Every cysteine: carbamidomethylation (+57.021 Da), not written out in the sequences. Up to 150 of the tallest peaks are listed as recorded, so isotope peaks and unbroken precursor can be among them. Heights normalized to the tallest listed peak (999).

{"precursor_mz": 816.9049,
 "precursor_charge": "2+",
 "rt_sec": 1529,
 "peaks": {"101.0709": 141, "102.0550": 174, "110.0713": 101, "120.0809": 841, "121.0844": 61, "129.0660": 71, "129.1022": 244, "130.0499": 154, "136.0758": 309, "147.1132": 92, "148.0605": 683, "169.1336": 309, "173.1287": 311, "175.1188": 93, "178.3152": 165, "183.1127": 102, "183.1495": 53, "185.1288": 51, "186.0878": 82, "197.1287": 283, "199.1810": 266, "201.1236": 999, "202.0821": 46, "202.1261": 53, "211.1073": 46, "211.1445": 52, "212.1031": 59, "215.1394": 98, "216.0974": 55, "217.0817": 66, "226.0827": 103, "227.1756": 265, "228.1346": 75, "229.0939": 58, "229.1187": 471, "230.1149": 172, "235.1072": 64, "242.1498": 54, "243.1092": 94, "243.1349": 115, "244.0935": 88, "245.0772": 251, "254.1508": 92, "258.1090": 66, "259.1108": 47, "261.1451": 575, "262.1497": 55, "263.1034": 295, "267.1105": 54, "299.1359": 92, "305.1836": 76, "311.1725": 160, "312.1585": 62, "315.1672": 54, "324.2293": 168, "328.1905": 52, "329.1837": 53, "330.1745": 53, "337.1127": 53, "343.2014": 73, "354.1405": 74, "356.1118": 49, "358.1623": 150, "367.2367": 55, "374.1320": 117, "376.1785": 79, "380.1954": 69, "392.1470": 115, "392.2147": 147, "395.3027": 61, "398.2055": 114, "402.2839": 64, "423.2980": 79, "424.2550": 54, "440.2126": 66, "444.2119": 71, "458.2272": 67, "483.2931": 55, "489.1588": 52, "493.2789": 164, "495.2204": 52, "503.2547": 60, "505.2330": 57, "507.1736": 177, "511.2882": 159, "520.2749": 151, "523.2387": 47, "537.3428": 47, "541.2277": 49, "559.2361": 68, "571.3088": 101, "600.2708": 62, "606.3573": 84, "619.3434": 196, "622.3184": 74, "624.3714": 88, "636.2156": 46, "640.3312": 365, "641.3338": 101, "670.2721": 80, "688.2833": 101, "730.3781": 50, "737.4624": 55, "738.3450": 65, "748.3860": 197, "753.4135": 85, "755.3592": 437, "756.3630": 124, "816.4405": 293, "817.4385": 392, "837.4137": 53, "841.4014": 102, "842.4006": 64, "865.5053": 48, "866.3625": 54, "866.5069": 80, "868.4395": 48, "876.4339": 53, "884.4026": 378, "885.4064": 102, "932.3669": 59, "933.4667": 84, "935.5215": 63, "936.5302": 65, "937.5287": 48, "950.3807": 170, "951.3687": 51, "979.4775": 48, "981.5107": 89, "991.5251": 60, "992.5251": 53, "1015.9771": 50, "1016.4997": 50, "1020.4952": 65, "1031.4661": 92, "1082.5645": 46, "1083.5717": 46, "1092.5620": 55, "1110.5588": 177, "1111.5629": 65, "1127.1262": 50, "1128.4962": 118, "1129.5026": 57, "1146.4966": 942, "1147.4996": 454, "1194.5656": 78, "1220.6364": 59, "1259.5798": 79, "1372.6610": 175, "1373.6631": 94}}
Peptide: LLPVGGSLEDEFDLE
Probability correct: 0.99
Also possible: nothing close
Modified residues: none | Molecular formula: C73H113N15O27 | Theoretical neutral mass: 1631.7930 Da | Bonds covered: 12 of 14 | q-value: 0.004 | Precursor neutral mass: 1631.795 Da | Cleavage: one end was not made by the enzyme | Order not shown by the fragments: none
Peak assignments:
102.0550,imm E
120.0809,imm F
121.0844,imm F M+1
130.0499,y1-H2O+
148.0605,y1+
199.1810,a2+
202.0821,int GGS
227.1756,b2+
243.1349,y2-H2O+
254.1508,int PVG
261.1451,y2+
262.1497,y2+ M+1
311.1725,int PVGG
315.1672,int GGSL
324.2293,b3+
358.1623,y3-H2O+
367.2367,int LPVG
374.1320,int DEF-H2O
376.1785,y3+
392.1470,int DEF
395.3027,a4+
398.2055,int PVGGS
423.2980,b4+
505.2330,y4-H2O+
507.1736,int DEFD
511.2882,int PVGGSL
523.2387,y4+
537.3428,b6+
606.3573,b7-H2O+
624.3714,b7+
737.4624,b8+
866.5069,b9+
981.5107,b10+
1092.5620,b11-H2O+
1110.5588,b11+
1111.5629,b11+ M+1
1372.6610,b13+
1373.6631,b13+ M+1

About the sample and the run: The protease here was trypsin. The data come from Q Exactive.